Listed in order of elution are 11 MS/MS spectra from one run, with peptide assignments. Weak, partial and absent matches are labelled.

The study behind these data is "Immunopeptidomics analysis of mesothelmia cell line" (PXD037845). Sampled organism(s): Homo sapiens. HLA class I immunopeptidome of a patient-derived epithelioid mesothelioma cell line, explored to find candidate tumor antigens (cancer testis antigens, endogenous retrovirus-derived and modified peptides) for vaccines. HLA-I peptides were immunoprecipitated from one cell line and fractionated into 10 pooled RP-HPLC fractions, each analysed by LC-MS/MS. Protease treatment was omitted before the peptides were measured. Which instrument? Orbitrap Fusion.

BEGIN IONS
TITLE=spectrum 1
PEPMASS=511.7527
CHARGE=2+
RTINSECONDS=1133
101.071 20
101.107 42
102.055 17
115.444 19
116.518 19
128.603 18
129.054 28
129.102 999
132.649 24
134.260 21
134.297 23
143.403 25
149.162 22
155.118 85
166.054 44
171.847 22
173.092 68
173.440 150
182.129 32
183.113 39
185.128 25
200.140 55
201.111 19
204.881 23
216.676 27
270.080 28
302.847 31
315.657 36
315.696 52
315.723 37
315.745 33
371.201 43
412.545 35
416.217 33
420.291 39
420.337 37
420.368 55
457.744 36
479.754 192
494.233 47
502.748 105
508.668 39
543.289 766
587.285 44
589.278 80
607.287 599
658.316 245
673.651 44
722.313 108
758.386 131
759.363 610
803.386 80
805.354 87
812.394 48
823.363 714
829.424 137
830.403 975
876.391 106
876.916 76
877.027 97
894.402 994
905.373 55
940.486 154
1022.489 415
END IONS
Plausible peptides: {"KATDVRDAM(ox)": "probable, 95%"}
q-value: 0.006 | Source protein: Myosin-IIIa (MYO3A, Q8NEV4)
Peak assignments: {"101.107": "a1", "102.055": "y1-CH4SO", "166.054": "y1", "173.092": "y2-CH4SO", "182.129": "b2-H2O", "183.113": "b2-NH3", "200.140": "b2", "416.217": "b4", "479.754": "parent-CH4SO++", "502.748": "parent-H2O++", "543.289": "y5-CH4SO", "589.278": "y5-H2O", "607.287": "y5", "658.316": "y6-CH4SO", "722.313": "y6", "759.363": "y7-CH4SO", "805.354": "y7-H2O", "823.363": "y7", "830.403": "y8-CH4SO", "876.391": "y8-H2O", "894.402": "y8", "1022.489": "parent"}

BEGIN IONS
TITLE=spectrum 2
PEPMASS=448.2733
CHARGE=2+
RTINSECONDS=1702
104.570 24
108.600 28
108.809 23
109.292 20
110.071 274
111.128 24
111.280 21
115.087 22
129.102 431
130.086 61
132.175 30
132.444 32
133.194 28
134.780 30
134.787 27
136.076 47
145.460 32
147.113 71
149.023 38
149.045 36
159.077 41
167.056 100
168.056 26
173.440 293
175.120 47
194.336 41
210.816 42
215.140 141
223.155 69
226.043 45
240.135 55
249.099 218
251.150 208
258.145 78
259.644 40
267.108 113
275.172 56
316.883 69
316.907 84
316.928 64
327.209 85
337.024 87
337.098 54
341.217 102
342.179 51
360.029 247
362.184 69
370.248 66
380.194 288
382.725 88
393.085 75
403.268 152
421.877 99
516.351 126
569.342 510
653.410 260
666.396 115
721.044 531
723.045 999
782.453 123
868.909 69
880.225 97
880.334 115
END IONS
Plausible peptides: {"IEHLKQK": "probable, 90%"}
Peak assignments: {"110.071": "imm. H", "129.102": "y1-H2O", "130.086": "y1-NH3", "147.113": "y1", "215.140": "a2", "258.145": "y2-NH3", "275.172": "y2", "327.209": "y5++", "362.184": "b3-H2O", "370.248": "internal LKQ", "380.194": "b3", "382.725": "y6-H2O++", "403.268": "y3", "516.351": "y4", "653.410": "y5", "782.453": "y6"}

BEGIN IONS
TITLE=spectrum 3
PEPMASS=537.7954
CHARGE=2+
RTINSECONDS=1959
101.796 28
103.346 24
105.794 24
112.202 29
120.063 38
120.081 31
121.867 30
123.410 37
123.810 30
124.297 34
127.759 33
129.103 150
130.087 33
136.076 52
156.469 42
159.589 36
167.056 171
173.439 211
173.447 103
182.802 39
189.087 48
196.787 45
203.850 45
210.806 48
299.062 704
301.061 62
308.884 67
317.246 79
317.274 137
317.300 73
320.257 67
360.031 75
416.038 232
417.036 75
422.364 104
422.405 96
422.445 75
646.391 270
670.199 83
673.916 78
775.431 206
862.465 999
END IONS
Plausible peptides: no peptide assigned

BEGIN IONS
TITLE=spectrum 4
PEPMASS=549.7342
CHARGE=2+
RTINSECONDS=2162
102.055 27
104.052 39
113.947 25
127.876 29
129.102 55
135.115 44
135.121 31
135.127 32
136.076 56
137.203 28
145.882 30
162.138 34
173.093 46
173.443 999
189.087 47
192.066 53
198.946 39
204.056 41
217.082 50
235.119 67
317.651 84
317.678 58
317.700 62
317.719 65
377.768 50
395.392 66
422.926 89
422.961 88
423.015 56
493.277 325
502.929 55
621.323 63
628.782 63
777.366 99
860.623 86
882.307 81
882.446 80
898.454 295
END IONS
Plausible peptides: unknown

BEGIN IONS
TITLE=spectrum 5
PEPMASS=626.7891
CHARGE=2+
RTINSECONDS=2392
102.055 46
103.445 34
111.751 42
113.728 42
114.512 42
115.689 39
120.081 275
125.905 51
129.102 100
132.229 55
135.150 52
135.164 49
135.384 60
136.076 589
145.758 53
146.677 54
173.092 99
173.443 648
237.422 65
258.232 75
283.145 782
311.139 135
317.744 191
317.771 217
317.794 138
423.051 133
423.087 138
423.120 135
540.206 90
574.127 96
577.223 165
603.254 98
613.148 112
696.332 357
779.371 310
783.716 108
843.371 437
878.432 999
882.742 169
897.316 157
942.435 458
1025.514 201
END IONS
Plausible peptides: {"YFVM(ox)TRQEY": "probable, 85%"}
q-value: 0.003 | Source protein: Calcium uniporter protein, mitochondrial (MCU, Q8NE86)
Peak assignments: {"102.055": "imm. E", "120.081": "imm. F", "136.076": "imm. Y", "283.145": "a2", "311.139": "b2", "696.332": "y5", "779.371": "y6-CH4SO", "843.371": "y6", "878.432": "y7-CH4SO", "942.435": "b7"}

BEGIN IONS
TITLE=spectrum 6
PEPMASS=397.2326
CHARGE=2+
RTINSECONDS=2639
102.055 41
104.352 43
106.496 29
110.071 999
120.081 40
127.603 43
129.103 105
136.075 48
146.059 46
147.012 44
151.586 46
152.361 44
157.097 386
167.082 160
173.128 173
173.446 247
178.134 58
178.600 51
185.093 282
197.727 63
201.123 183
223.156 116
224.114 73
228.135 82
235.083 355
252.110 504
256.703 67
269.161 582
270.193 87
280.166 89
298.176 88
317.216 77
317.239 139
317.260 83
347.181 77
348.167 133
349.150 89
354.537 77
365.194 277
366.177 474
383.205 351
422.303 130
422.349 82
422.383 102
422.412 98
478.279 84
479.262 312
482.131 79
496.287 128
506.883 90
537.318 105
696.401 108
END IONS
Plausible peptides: unassigned

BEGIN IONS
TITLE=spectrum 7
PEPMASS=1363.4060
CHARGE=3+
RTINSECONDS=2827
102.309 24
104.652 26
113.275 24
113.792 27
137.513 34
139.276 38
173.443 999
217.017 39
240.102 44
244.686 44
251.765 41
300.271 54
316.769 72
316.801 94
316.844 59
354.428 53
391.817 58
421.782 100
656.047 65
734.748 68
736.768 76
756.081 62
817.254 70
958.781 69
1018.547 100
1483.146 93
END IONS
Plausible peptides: unassigned

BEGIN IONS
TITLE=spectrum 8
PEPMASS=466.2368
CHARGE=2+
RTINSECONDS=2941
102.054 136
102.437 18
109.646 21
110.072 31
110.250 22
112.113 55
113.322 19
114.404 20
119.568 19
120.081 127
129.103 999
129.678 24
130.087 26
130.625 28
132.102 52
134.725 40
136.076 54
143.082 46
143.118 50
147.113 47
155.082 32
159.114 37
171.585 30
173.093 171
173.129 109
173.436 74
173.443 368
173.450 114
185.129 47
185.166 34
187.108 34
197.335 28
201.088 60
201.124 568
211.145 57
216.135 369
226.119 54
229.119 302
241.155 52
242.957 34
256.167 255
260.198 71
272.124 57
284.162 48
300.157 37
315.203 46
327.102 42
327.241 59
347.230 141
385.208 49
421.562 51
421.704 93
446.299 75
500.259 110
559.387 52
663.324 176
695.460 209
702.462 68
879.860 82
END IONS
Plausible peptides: unidentified

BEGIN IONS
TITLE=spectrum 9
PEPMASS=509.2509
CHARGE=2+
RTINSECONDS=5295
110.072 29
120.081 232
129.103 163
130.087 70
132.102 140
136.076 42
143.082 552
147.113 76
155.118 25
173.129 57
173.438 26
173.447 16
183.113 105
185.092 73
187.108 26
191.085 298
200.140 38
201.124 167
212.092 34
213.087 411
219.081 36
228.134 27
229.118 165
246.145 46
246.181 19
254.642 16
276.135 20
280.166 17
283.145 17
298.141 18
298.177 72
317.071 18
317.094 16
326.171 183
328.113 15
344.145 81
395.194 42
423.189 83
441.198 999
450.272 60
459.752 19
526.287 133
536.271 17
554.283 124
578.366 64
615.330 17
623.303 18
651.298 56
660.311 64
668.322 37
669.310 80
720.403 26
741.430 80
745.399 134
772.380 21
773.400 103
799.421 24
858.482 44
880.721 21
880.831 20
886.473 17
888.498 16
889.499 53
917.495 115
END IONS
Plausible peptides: {"VEDPMNISI": "uncertain, 45%"}
Peak assignments: {"132.102": "y1", "201.124": "a2", "229.118": "b2", "344.145": "b3", "423.189": "b4-H2O", "441.198": "b4"}
Apparently also in the isolation window: GAFYKGFVK, 2+, precursor 508.78. Ions: y1 147.113, y2 246.181, b3 276.135, y4 450.272, y5 578.366, y6 741.430, y7 888.498

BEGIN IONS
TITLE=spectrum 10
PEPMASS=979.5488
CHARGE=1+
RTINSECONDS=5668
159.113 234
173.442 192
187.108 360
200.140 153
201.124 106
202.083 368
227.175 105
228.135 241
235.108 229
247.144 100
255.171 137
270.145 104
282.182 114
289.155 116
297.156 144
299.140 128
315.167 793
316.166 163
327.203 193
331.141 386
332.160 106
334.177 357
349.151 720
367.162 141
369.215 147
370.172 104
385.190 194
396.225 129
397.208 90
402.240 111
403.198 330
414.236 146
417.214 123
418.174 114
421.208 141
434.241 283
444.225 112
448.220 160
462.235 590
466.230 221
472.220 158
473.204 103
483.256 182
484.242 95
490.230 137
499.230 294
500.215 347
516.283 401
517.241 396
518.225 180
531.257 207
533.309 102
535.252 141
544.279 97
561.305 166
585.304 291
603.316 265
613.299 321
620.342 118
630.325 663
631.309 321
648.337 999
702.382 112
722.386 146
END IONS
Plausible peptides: {"SVFSNLVTI": "probable, 90%"}
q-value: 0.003 | Source protein: Receptor tyrosine-protein kinase erbB-4 (ERBB4, Q15303)
Peak assignments: {"159.113": "a2", "187.108": "b2", "297.156": "internal SNL-H2O", "315.167": "internal SNL", "327.203": "internal NLV", "331.141": "internal FSN-H2O", "334.177": "b3", "349.151": "internal FSN", "403.198": "b4-H2O", "414.236": "internal SNLV", "421.208": "b4", "448.220": "internal VFSN", "462.235": "internal FSNL", "517.241": "b5-H2O", "518.225": "b5-NH3", "535.252": "b5", "620.342": "a6", "630.325": "b6-H2O", "631.309": "b6-NH3", "648.337": "b6"}

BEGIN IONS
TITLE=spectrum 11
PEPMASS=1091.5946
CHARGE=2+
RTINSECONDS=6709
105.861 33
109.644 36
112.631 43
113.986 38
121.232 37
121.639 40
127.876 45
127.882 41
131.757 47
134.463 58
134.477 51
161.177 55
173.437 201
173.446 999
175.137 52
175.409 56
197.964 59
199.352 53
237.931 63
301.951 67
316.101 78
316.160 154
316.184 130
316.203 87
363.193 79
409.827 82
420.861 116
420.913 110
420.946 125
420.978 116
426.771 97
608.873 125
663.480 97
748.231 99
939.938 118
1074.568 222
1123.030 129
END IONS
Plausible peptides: unknown